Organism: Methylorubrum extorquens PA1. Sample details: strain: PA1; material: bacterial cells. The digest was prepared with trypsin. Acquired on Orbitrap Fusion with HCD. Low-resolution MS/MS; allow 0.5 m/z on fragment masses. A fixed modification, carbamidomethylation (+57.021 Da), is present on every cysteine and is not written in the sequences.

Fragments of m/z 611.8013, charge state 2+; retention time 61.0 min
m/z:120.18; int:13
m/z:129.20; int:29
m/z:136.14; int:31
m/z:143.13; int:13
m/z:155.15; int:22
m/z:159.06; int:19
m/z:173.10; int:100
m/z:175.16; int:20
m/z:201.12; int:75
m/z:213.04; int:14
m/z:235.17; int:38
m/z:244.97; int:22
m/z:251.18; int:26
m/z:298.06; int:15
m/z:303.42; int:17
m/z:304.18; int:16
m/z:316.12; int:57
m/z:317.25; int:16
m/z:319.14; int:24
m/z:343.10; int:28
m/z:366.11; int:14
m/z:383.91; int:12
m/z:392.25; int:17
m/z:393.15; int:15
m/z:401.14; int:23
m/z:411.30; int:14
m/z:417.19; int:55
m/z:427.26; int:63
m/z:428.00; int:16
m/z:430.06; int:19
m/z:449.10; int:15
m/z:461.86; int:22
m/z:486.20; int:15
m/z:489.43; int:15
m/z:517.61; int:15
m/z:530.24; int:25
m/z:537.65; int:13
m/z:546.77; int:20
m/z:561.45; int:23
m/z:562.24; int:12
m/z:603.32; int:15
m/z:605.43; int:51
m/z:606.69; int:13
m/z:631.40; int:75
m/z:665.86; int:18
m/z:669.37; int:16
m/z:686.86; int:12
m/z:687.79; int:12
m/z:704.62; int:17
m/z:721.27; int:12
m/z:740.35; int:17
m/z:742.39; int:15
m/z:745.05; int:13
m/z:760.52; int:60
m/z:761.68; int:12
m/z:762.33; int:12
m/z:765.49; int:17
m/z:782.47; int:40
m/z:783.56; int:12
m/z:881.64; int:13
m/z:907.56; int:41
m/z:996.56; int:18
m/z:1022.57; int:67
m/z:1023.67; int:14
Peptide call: AEDFETLIER
Assignment confidence: 50%
Could also be: AEDFETIIER, 50%
I/L variants: identical fragment masses.
Measured neutral mass: 1221.588 Da
What each peak is under the best match: imm F at 120.18; a(2) at 173.10; y(1) at 175.16; b(2) at 201.12; b(3)-H2O at 298.06; y(2) at 304.18; b(3) at 316.12; y(3) at 417.19; y(4) at 530.24; y(5) at 631.40; y(6)-H2O at 742.39; y(6) at 760.52; y(6) M+1 at 761.68; y(7) at 907.56; y(8) at 1022.57; y(8) M+1 at 1023.67